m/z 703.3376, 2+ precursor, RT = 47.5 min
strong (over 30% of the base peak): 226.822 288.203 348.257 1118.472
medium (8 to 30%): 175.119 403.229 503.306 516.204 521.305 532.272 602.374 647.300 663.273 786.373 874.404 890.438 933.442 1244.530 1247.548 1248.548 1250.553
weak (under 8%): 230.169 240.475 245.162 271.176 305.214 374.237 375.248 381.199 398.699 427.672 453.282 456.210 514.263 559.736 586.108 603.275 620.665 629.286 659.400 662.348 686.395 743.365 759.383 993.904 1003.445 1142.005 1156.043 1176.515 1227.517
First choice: [TMTpro]-C[Trioxidation]FRDEDLR [high, 90%]
Mods: a TMTpro tag on the N-terminus and trioxidation on C1
Explained intensity: 51%
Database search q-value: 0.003
Taxon: Bdellovibrio bacteriovorus
Ion assignments:
y1	175.119
y2	288.203
y3	403.229
y4	532.272
y5	647.300
b1	456.210
b2	603.275
b3	759.383
b4	874.404
b5	1003.445
b6	1118.472
b6++	559.736
y2-NH3	271.176
y4-H2O	514.263
y5-H2O	629.286
y6-NH3	786.373
y7-NH3	933.442
int RDED	516.204
whole tag	305.214

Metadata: Protease used: trypsin. Source instrument: Orbitrap Fusion Lumos.